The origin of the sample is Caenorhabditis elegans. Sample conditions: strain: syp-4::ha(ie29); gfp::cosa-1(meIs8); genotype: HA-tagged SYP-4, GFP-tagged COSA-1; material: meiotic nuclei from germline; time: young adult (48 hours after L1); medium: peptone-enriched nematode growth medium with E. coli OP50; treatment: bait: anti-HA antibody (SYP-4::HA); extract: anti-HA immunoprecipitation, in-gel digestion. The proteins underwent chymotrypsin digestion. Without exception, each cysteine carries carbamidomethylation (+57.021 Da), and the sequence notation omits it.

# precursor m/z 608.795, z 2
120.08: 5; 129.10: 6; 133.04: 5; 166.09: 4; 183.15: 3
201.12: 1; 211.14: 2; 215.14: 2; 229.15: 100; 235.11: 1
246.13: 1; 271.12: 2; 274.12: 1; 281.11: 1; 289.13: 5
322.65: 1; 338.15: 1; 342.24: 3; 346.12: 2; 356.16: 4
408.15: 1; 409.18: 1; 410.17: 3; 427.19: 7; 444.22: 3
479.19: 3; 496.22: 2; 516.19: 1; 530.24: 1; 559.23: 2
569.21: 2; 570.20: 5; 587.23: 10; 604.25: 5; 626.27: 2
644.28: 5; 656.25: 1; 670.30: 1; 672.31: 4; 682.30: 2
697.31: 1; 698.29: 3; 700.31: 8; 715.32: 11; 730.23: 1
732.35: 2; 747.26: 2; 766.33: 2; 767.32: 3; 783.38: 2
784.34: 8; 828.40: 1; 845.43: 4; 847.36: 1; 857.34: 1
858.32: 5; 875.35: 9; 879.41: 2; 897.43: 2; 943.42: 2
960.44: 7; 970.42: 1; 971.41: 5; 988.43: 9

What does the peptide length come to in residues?
It contains 11 residues.

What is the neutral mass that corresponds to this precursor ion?
1215.575 Da, where the mass equals 2 times (m/z − 1.00728).

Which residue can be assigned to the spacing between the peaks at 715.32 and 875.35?
They sit 160.03 apart, and that matches cysteine (C) with carbamidomethylation (residue mass 160.03).

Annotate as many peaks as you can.
ion	m/z
y2 +PL	229.15
y3 +L	342.24
b2 +KC	289.13
b5 +PGS	530.24
b6 +N	644.28
b6++	322.65
b7 +A	715.32
b8 +C	875.35
b9 +L	988.43
y2-H2O	211.14
b2-H2O	271.12
b6-H2O	626.27
b7-H2O	697.31
b7-NH3	698.29
b8-H2O	857.34
b8-NH3	858.32
b9-H2O	970.42
b9-NH3	971.41
a8	847.36
a9	960.44
int CL-CO	246.13
int CL	274.12
int NAC	346.12
int PGSN	356.16
int PGSNA	427.19
int PGSNAC	587.23
imm(C(cam))	133.04

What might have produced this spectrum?
KCPGSNACLPL (99%)

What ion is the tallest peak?
At m/z 229.15: y2, corresponding to the last 2 residues (PL), charge 1+.

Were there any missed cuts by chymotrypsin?
None.